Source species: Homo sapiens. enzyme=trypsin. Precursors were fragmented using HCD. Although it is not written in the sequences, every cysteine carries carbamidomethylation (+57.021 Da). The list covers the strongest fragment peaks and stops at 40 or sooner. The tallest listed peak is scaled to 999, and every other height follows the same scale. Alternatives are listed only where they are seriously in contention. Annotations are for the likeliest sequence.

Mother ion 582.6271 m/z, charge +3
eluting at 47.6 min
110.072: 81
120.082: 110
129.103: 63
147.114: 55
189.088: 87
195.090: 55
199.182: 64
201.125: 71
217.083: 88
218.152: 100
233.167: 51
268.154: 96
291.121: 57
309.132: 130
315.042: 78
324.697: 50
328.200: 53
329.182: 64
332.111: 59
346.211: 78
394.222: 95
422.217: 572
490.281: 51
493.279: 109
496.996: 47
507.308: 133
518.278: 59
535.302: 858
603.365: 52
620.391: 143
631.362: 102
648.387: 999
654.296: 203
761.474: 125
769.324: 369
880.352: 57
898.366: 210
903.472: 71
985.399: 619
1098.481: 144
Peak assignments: 147.114: y1 +K, 218.152: y2 +A, 654.296: y5 +CFQ(deam), 769.324: y6 +D, 898.366: y7 +E, 985.399: y8 +S, 1098.481: y9 +L, 195.090: b2 +HG, 309.132: b3 +N, 422.217: b4 +L, 535.302: b5 +L, 268.154: b5^2+, 648.387: b6 +L, 324.697: b6^2+, 761.474: b7 +L, 129.103: y1-H2O, 201.125: y2-NH3, 329.182: y3-H2O, 880.352: y7-H2O, 291.121: b3-H2O, 518.278: b5-NH3, 631.362: b6-NH3, 394.222: a4, 507.308: a5, 620.391: a6, 189.088: int(SE-CO), 217.083: int(SE), 332.111: int(SED), 110.072: H immonium, 120.082: F immonium
Assignment: HGNLLLLSEDCFQ(deam)AK (confident, 99%)
Chemical formula: C76H120N20O25S
Precursor error: +8.0 ppm
Bond coverage: 11 of 14
Source protein: tRNA wybutosine-synthesizing protein 2 homolog (TRMT12, Q53H54)
Residues: 137-151
Neutral mass: 1744.859 Da
Order not fixed by the main ion series: H1-G2, C11-Q13